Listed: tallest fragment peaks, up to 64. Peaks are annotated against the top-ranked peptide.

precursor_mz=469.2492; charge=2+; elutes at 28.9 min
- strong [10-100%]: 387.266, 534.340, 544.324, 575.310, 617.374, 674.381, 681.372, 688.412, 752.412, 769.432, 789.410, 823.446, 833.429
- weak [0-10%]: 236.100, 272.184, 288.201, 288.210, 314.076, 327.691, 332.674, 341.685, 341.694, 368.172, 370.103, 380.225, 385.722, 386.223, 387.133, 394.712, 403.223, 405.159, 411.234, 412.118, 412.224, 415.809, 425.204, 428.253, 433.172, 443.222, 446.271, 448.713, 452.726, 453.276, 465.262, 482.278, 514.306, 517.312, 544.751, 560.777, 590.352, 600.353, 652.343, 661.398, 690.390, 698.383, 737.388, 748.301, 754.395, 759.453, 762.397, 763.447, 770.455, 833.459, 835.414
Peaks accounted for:
288.201 → y2+ +LR
387.266 → y3+ +V
534.340 → y4+ +F
681.372 → y5+ +M[Oxidation]
752.412 → y6+ +A
823.446 → y7+ +A
412.224 → y7++
517.312 → y4-NH3+
617.374 → y5-CH4SO+
332.674 → y5-NH3++
688.412 → y6-CH4SO+
380.225 → y7-CH4SO++
387.133 → b4-NH3+
Match: NAAM[Oxidation]FVLR
How sure: 0.99
Theoretical neutral mass: 936.4851 Da; Precursor mass error: -1.4 ppm; Peptide ends: one end was not made by the enzyme; Residues whose order the peaks leave open: L7-R8

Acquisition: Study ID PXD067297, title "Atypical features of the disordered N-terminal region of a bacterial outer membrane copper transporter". Biological source: Caulobacter vibrioides NA1000. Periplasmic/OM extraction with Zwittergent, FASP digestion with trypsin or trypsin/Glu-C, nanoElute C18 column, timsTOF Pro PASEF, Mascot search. Sample conditions: strain: NA1000; medium: PYE. Enzyme: trypsin. MS used: timsTOF Pro.